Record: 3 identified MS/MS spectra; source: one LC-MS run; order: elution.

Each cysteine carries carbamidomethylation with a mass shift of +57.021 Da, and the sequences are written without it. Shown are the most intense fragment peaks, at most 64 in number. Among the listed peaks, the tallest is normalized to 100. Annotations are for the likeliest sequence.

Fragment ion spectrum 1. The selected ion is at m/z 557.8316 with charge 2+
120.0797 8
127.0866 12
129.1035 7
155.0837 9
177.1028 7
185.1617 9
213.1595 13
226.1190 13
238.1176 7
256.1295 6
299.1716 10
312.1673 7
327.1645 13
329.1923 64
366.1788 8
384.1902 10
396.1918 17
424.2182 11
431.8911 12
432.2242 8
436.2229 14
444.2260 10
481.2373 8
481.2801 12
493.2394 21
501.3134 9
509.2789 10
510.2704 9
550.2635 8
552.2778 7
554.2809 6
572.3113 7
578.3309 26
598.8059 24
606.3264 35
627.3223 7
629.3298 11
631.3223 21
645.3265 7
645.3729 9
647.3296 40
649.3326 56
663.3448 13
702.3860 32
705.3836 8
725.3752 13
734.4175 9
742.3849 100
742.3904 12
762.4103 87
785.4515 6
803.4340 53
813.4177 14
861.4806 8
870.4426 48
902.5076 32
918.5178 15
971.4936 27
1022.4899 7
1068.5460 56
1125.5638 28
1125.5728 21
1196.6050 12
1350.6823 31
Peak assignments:
185.1617  a2+
213.1595  b2+
501.3134  y5+
645.3729  y7+
702.3860  y8+
803.4340  y9+
902.5076  y10+
ID: VLVTGGSGLVGR
Match probability: 90%
PTMs: none
Cleavages seen: 5 of 11
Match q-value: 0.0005

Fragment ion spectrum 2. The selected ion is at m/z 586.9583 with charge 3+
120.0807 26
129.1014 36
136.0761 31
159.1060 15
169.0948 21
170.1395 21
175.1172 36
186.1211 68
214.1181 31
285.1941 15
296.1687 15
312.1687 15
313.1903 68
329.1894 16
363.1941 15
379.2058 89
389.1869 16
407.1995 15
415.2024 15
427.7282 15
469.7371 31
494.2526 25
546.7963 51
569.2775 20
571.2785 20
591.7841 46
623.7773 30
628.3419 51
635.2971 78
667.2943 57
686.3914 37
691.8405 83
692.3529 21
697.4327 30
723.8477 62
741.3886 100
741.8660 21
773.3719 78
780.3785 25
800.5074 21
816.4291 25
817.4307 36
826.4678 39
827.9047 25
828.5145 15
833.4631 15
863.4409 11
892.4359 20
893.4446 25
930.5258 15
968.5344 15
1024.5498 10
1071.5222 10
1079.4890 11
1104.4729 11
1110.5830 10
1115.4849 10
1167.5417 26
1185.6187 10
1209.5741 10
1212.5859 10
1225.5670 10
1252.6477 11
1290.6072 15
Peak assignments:
120.0807  F immonium
175.1172  y1+
186.1211  a2+
214.1181  b2+
285.1941  a3+
313.1903  b3+
379.2058  y3+
591.7841  y11-CH4SO++
623.7773  y11++
635.2971  y12-CH4SO++
667.2943  y12++
691.8405  y13-CH4SO++
723.8477  y13++
773.3719  y14++
780.3785  y6-NH3+
1115.4849  y9-NH3+
ID: NVVLSGGSTM[+15.9949]FRDFGR
Match probability: 90%
PTMs: oxidation on M10
Cleavages seen: 6 of 15
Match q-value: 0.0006

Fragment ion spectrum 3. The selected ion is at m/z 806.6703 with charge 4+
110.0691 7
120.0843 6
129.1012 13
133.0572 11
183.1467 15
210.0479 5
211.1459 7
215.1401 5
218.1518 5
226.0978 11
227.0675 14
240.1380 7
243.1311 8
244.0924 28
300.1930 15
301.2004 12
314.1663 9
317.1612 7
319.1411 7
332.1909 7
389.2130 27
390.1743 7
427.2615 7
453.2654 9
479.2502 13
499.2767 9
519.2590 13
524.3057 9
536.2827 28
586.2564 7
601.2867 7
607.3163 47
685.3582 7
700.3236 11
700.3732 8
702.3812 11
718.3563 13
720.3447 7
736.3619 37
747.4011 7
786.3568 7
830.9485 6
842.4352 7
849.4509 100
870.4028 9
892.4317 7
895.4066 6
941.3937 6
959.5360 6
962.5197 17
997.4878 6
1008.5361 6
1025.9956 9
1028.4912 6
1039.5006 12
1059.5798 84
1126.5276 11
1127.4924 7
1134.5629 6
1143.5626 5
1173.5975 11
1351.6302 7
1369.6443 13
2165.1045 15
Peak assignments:
110.0691  H immonium
129.1012  y1-H2O+
211.1459  int(PI)
215.1401  int(EL-CO)
218.1518  y2+
227.0675  b2-NH3+
243.1311  int(EL)
244.0924  b2+
300.1930  int(SVL)
319.1411  int(FGN)
332.1909  y3+
389.2130  y4+
390.1743  int(AFGN)
519.2590  y5-NH3+
524.3057  int(PILEA)
536.2827  y5+
586.2564  b6-H2O+
607.3163  y6+
700.3236  b7-NH3+
718.3563  y7-H2O+
736.3619  y7+
786.3568  b8-H2O+
849.4509  y8+
962.5197  y9+
1059.5798  y10+
1127.4924  b11+
1351.6302  b13-H2O+
1369.6443  b13+
2165.1045  b20+
ID: DQSSSVLSHGELEKQLLQANPILEAFGNAK
Match probability: 90%
PTMs: none
Cleavages seen: 12 of 29
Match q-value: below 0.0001

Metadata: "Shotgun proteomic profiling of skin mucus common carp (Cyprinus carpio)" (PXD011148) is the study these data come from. The biological material was derived from Cyprinus carpio. The study examines how common carp skin mucus proteins change after exposure to the ciliate parasite Ichthyophthirius multifiliis. Fish were exposed by cohabitation with naturally infected gourami, and their skin mucus was sampled at 1 and 9 days post-exposure, alongside non-exposed controls (3 fish per group). Conditions of this sample: material: skin mucus; treatment: non-exposed control; group: non-exposed control. Protease used: trypsin. Data acquired on TripleTOF 5600.